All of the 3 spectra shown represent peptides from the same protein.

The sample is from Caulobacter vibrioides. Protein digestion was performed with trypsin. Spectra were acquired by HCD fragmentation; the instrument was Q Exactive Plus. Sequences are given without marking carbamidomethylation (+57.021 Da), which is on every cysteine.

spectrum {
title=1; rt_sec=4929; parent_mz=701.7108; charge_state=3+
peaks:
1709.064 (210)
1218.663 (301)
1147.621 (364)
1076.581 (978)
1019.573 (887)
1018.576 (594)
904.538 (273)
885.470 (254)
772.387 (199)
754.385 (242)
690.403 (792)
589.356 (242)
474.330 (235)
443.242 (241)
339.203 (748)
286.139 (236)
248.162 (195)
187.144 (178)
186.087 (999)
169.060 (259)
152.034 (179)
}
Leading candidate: GQSTIDVALAAGDTITDLLTK
Estimated confidence: 0.99
Fragment ions: 248.162 [y2]; 474.330 [y4]; 589.356 [y5]; 690.403 [y6]; 904.538 [y8]; 1019.573 [y9]; 1076.581 [y10]; 1147.621 [y11]; 1218.663 [y12]; 186.087 [b2]; 772.387 [b8]; 885.470 [b9]; 169.060 [b2-NH3]; 286.139 [int(DVA)]

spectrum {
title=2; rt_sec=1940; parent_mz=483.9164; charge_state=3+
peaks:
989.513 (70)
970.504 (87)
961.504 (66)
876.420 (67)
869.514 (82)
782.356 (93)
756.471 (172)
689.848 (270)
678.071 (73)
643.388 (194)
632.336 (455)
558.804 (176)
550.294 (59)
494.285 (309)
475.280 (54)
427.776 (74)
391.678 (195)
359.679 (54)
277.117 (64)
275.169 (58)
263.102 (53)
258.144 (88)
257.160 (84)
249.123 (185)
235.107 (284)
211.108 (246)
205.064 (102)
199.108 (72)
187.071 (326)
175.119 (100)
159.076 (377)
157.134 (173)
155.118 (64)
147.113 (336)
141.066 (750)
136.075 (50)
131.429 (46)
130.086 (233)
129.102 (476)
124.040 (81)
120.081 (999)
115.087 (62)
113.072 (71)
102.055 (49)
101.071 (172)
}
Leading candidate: ADFESLRDQLQK
Estimated confidence: 0.99
Fragment ions: 147.113 [y1]; 275.169 [y2]; 494.285 [y8^2]; 558.804 [y9^2]; 632.336 [y10^2]; 689.848 [y11^2]; 187.071 [b2]; 129.102 [y1-H2O]; 130.086 [y1-NH3]; 257.160 [y2-H2O]; 258.144 [y2-NH3]; 550.294 [y9-NH3^2]; 159.076 [a2]; 235.107 [int(DF-CO)]; 249.123 [int(FE-CO)]; 263.102 [int(DF)]; 277.117 [int(FE)]; 101.071 [imm. Q]; 102.055 [imm. E]; 120.081 [imm. F]

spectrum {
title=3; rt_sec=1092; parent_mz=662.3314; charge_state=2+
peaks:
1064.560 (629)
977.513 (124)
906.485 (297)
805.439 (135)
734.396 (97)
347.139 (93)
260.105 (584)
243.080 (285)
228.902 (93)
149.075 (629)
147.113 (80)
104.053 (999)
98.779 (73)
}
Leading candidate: MQSATASSLNSVK
Estimated confidence: 0.99
Fragment ions: 147.113 [y1]; 734.396 [y7]; 805.439 [y8]; 906.485 [y9]; 977.513 [y10]; 1064.560 [y11]; 260.105 [b2]; 347.139 [b3]; 243.080 [b2-NH3]; 104.053 [imm. M]

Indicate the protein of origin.
Flagellin FljL (fljL, P18914).

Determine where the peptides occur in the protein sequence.
MQSATASSLNSVK (53-65), GQSTIDVALAAGDTITDLLTK (71-91), ADFESLRDQLQK (114-125).

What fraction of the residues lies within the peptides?
17% coverage, from 46 of 273 residues.